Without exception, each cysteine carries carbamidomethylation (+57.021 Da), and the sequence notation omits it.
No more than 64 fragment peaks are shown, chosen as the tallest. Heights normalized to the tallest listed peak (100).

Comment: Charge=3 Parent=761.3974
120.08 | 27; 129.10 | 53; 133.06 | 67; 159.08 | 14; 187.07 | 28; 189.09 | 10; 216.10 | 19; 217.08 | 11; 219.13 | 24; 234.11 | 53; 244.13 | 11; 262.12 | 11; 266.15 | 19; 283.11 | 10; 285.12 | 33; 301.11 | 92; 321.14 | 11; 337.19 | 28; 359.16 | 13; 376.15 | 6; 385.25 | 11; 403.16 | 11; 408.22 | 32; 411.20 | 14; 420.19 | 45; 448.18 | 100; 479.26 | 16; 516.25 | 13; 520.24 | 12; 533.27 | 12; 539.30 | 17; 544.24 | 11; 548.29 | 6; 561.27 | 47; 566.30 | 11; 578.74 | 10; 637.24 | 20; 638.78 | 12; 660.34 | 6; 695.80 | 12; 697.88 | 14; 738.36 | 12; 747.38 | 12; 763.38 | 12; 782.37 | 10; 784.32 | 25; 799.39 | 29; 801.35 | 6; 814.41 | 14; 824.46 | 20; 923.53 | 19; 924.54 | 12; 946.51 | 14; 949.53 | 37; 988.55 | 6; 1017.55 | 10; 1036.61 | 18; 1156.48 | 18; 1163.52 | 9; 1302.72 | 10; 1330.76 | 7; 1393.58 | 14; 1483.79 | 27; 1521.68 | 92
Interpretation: DANFIVTAIKPAQNPPAAAASTN, 90%
PTMs: none | Chemical formula: C100H160N28O33 | Calculated mass: 2281.1703 Da | Share of listed intensity explained: 56% | Cleavages seen: 9 of 22 | Protein match: Ice-structuring glycoprotein-like isoform X1 (LOC113507722, A0A7E5WZZ1) | Taxon: Trichoplusia ni | Measured neutral mass: 2281.170 Da | Specificity: one end was not made by the enzyme
What each peak is:
133.06	y1
234.11	y2
321.14	y3
799.39	y9
187.07	b2
301.11	b3
448.18	b4
561.27	b5
660.34	b6
1483.79	b14
216.10	y2-H2O
217.08	y2-NH3
516.25	y6-H2O
782.37	y9-NH3
283.11	b3-H2O
544.24	b5-NH3
814.41	b8-H2O
159.08	a2
420.19	a4
533.27	a5
189.09	ST internal
262.12	NF internal
266.15	PPA internal
337.19	PPAA internal
385.25	IVTA internal
408.22	PPAAA internal
411.20	PAQN internal
479.26	PPAAAA internal
120.08	immonium F

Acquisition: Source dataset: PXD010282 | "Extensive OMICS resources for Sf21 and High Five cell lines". Species listed for the study: Spodoptera frugiperda and Trichoplusia ni. Experimental condition: strain: High Five; material: cells; extract: tryptic peptides, high pH reversed-phase prefractionated; method: MaxQuant Andromeda peak list, HCD FTMS. Digestion enzyme: trypsin. Where isotope peaks gave a fragment's charge, it was converted to its singly charged m/z.